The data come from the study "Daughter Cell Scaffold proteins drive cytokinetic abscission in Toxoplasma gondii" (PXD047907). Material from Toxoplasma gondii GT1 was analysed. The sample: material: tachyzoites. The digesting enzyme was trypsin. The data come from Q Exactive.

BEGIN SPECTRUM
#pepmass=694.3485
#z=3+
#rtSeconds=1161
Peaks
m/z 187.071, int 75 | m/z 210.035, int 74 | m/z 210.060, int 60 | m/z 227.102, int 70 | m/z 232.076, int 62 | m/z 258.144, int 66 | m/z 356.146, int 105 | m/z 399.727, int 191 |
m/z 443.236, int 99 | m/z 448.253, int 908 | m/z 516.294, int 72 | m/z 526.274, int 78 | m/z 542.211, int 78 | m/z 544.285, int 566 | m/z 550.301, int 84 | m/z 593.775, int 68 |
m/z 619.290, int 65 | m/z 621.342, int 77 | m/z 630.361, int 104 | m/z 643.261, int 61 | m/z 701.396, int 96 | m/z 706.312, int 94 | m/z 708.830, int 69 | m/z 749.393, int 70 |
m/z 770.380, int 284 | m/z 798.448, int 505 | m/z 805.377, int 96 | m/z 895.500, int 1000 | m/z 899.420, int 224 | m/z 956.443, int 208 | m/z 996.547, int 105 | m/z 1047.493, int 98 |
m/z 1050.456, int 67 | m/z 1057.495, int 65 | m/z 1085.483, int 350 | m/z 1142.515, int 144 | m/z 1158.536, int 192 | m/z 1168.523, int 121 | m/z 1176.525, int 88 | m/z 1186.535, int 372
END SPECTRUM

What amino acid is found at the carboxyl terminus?
Lysine, i.e. K.

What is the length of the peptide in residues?
Number of residues: 21.

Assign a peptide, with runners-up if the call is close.
#1 RGSAATPEEGETPPAGQVAQK [secure]

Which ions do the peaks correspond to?
EG internal: 187.07
PE internal: 227.10
y2-NH3: 258.14
PEE internal: 356.15
y8++: 399.73
b5: 443.24
y9++: 448.25
b6-H2O: 526.27
PEEGE internal: 542.21
b6: 544.29
PPAGQV internal: 550.30
b12++: 593.78
y6: 630.36
PEEGET internal: 643.26
y7: 701.40
b8: 770.38
y8: 798.45
y9: 895.50
b9: 899.42
b10: 956.44
y10: 996.55
a11: 1057.50
b11: 1085.48
a12: 1158.54
b12-H2O: 1168.52
b12: 1186.54

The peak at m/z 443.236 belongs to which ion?
You are looking at b5 at m/z 443.236, which corresponds to the first 5 residues (RGSAA), charge 1+.

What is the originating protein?
FUSE-binding protein 2 / KH-type splicing regulatory protein (TGGT1_216670, S7VUJ0), residues 6 to 26.

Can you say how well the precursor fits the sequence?
m/z calculated: 694.3468. Resulting error: +2.5 ppm.